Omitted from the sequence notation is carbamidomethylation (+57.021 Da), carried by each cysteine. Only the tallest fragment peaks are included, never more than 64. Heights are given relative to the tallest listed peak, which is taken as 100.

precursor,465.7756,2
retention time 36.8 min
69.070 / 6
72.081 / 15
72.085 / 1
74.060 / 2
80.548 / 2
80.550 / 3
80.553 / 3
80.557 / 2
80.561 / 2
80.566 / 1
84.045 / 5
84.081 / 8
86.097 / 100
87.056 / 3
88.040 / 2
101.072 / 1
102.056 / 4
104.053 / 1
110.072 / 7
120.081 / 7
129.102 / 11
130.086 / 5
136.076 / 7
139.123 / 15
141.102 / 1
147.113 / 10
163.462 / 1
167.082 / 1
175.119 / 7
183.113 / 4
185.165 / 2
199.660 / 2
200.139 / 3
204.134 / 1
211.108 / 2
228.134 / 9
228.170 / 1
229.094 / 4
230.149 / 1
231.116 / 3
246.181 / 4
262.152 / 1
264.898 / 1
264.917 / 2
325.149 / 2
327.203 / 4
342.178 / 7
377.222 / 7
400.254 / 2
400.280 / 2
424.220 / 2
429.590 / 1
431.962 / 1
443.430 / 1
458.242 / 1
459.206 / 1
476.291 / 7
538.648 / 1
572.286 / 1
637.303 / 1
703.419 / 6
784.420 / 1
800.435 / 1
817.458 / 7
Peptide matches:
#1 INNIVMVK | 0.99
Modifications: none | Formula: C41H75N11O11S | Monoisotopic mass: 929.5368 Da | Error: -0.2 ppm | Precursor neutral mass: 929.537 Da | Order not shown by the fragments: none
Fragment ions:
86.097  immonium L/I
72.081  immonium V
129.102  y1-H2O
147.113  y1
228.134  b2
84.081  immonium K-NH3
817.458  y7
476.291  y4
342.178  b3
377.222  y3
703.419  y6
130.086  y1-NH3
327.203  internal-NIV
246.181  y2
229.094  internal-NN
87.056  immonium N
200.139  a2
231.116  internal-VM
211.108  b2-NH3
325.149  b3-NH3
800.435  y7-NH3
104.053  immonium M
228.170  y2-H2O
458.242  internal-NIVM

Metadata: The sample derives from Schistosoma mansoni. Recorded for this sample: material: esophageal fragment; time: adult, 45 days after mouse infection. Enzyme used for proteolysis: trypsin.